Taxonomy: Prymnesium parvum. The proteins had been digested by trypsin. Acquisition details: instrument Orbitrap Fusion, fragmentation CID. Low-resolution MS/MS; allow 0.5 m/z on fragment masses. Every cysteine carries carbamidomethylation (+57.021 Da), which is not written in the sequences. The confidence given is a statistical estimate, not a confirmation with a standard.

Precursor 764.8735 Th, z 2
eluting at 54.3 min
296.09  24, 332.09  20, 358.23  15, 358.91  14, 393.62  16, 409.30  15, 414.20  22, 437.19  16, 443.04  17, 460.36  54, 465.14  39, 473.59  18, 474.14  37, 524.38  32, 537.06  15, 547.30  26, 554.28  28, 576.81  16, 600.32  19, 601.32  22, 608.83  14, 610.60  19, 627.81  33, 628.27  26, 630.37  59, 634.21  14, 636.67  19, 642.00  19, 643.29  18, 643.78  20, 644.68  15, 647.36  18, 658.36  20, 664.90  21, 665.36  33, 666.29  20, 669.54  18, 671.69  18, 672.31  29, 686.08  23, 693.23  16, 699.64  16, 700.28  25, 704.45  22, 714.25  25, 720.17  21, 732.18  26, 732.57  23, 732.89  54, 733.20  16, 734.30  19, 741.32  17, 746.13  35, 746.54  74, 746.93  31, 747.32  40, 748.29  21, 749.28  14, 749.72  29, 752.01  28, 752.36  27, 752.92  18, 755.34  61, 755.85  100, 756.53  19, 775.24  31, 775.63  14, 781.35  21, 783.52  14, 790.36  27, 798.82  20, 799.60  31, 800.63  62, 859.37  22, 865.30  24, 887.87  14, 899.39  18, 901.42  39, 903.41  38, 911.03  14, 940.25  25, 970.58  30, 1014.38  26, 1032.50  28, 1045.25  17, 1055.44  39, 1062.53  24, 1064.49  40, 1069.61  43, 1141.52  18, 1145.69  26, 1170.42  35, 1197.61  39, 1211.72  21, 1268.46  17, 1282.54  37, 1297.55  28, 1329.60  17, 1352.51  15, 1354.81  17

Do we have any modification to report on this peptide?
Yes, the peptide is modified: oxidation on M1 and oxidation on M4.

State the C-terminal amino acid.
Lysine, i.e. K.

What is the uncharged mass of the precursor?
First m/z − 1.00728, then × 2: 1527.732 Da.

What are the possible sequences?
M[Oxidation]VAM[Oxidation]YTGIAVQANK (99%)

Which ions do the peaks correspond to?
332.09 -> y3 | 460.36 -> y4 | 630.37 -> y6 | 800.63 -> y8 | 901.42 -> y9 | 1064.49 -> y10 | 1211.72 -> y11 | 1282.54 -> y12 | 642.00 -> y12++ | 465.14 -> b4 | 628.27 -> b5 | 899.39 -> b8 | 970.58 -> b9 | 1069.61 -> b10 | 1197.61 -> b11 | 1268.46 -> b12 | 437.19 -> a4 | 600.32 -> a5 | 755.85 -> p-H2O++

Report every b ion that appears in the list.
b4, b5, b8, b9, b10, b11 and b12.

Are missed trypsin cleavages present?
Missed sites: 0.

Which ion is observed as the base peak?
The peak at m/z 755.85 belongs to p-H2O++, i.e. the whole peptide after loss of water.